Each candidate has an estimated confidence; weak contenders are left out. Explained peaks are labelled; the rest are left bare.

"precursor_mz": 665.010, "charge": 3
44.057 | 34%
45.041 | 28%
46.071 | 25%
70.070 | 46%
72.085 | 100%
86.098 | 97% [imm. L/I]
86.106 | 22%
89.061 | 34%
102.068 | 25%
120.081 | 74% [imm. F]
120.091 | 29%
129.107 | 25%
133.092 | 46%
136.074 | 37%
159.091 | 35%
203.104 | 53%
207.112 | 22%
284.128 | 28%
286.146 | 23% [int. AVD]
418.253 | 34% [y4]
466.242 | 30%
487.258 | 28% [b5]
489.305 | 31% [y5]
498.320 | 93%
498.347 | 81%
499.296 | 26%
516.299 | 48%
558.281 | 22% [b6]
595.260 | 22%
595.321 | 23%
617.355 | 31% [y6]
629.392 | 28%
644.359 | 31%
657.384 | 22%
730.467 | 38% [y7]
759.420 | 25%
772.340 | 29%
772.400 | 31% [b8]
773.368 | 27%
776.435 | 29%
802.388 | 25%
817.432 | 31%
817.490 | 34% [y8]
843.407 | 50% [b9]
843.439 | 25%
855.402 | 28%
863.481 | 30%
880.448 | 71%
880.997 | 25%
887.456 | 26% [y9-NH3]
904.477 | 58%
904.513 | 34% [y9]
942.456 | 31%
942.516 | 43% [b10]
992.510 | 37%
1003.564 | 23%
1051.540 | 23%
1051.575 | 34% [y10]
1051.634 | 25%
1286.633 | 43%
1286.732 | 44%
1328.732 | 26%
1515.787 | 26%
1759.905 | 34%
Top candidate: KDATAAVDAVFSSIQASLAK
Confidence in the match: near certain, 99%
Modified residues: none; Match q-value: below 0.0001; Protein: DNA-binding protein HU (Lreu_0765, A5VJK5); Order taken from the database: K1-A5, V7-D8, S17-K20

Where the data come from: The study characterizes membrane vesicles shed by Lactobacillus species and compares the protein content of purified vesicles with that of the producing cell pellets. Vesicles and pellets were harvested at 60 h from anaerobic MRS cultures in biological triplicate and analysed by shotgun proteomics. Sample details: organism: Lactobacillus reuteri; strain: ATCC 23272; material: cell pellet; time: 60 h growth; medium: MRS broth, anaerobic. Proteins were proteolysed with trypsin. Source instrument: TripleTOF 5600.